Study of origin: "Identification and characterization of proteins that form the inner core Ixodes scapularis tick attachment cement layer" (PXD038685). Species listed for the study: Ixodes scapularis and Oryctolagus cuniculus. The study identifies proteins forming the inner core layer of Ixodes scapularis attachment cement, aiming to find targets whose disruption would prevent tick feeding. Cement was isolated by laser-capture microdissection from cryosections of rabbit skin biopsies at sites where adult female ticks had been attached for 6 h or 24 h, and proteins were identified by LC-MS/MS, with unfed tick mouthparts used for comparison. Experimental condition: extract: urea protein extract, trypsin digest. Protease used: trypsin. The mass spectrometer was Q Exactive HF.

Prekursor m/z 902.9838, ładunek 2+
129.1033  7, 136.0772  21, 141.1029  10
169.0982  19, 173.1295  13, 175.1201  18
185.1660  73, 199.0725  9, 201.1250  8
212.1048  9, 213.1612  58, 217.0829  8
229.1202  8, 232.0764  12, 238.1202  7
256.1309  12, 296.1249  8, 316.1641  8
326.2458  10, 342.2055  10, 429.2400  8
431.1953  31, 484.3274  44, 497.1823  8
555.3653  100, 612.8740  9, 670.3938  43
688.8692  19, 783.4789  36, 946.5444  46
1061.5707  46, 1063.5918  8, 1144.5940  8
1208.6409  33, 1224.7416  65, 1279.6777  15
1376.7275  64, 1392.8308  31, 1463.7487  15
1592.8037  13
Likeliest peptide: IVESPAFDYLDAPVIR 0.99
Modified residues: none; Calculated monoisotopic mass: 1803.9407 Da; Precursor error: +6.8 ppm; Explained intensity: 78%; Bond coverage: 12 of 15; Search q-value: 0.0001; Protein: Pyruvate dehydrogenase E1 component subunit beta (8033622, B7PZE3); Species: Ixodes scapularis; Measured neutral mass: 1803.953 Da; Residues whose order the peaks leave open: I1-V2, P13-I15
Ion assignments: 136.0772 (immonium Y), 141.1029 (internal-PA-CO), 169.0982 (internal-PA), 175.1201 (y1), 185.1660 (a2), 199.0725 (internal-ES-H2O), 201.1250 (internal-VE-CO), 213.1612 (b2), 217.0829 (internal-ES), 229.1202 (internal-VE), 238.1202 (internal-SPA-H2O), 256.1309 (internal-SPA), 342.2055 (b3), 429.2400 (b4), 431.1953 (internal-PAFD), 484.3274 (y4), 555.3653 (y5), 670.3938 (y6), 688.8692 (y12²⁺), 783.4789 (y7), 946.5444 (y8), 1061.5707 (y9), 1208.6409 (y10), 1279.6777 (y11), 1376.7275 (y12), 1592.8037 (y14)